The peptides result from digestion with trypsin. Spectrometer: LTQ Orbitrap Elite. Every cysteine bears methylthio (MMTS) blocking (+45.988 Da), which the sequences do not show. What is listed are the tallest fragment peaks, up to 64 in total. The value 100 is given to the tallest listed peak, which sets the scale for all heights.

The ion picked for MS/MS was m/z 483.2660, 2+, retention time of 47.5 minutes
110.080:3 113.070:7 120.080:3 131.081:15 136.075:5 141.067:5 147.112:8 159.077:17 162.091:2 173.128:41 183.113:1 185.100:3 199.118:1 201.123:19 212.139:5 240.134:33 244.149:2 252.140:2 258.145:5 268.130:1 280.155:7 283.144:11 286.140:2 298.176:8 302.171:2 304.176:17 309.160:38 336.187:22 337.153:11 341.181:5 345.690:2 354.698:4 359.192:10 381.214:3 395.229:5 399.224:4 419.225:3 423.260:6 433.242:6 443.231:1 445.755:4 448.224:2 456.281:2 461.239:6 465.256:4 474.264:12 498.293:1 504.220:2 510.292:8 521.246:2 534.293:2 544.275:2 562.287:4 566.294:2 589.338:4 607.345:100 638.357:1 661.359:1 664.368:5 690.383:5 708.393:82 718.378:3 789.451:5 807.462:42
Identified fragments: [(131.08, "a2"), (136.08, "imm Y"), (141.07, "b2-H2O"), (147.11, "y1"), (159.08, "b2"), (173.13, "int. TV-CO"), (183.11, "int. TV-H2O"), (201.12, "int. TV"), (240.13, "b3-H2O"), (258.15, "b3"), (268.13, "int. TPS-H2O"), (286.14, "int. TPS"), (298.18, "int. VTP"), (302.17, "int. TVT"), (304.18, "y5++"), (341.18, "b4-H2O"), (354.70, "y6++"), (359.19, "b4"), (395.23, "y7-H2O++"), (399.22, "int. TVTP"), (423.26, "y3"), (445.76, "y8-H2O++"), (461.24, "int. PSLY"), (474.26, "prec-H2O++"), (510.29, "y4"), (589.34, "y5-H2O"), (607.35, "y5"), (638.36, "b7-H2O"), (690.38, "y6-H2O"), (708.39, "y6"), (789.45, "y7-H2O"), (807.46, "y7")]
Assignment: GTVTPSLYK
Chance of being right: 90%
PTMs: none; Molecular formula: C44H72N10O14; Error: -5.7 ppm; Cleavage: one end was not made by the enzyme